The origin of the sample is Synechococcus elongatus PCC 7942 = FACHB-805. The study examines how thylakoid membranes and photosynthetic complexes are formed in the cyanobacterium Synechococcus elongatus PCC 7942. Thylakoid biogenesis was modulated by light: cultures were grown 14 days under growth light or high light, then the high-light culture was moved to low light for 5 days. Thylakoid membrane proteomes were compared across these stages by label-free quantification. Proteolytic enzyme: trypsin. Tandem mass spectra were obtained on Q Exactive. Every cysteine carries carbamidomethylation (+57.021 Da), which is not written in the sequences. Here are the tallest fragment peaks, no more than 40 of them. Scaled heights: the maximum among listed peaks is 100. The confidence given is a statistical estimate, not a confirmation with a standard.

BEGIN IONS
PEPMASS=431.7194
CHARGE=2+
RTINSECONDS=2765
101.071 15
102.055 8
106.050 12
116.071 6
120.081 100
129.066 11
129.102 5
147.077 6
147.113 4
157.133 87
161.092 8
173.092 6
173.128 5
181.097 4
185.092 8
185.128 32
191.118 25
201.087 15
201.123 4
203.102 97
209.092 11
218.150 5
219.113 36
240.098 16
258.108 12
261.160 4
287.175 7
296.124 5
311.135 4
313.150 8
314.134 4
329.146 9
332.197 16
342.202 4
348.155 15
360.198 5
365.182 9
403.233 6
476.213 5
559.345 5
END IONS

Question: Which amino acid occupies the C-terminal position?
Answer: S = serine.

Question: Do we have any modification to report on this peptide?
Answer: None.

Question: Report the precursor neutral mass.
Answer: The value is 861.424 Da, the product of (m/z − 1.00728) and 2.

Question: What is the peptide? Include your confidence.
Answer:
  ALFAEQPS - confident

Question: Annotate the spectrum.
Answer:
* 106.050 = y1
* 203.102 = y2
* 185.128 = b2
* 332.197 = b3
* 403.233 = b4
* 185.092 = y2-H2O
* 313.150 = y3-H2O
* 314.134 = y3-NH3
* 157.133 = a2
* 173.092 = AE-CO internal
* 191.118 = FA-CO internal
* 201.087 = AE internal
* 219.113 = FA internal
* 240.098 = EQ-H2O internal
* 258.108 = EQ internal
* 261.160 = LF internal
* 311.135 = AEQ-H2O internal
* 329.146 = AEQ internal
* 348.155 = FAE internal
* 476.213 = FAEQ internal
* 101.071 = imm(Q)
* 102.055 = imm(E)
* 120.081 = imm(F)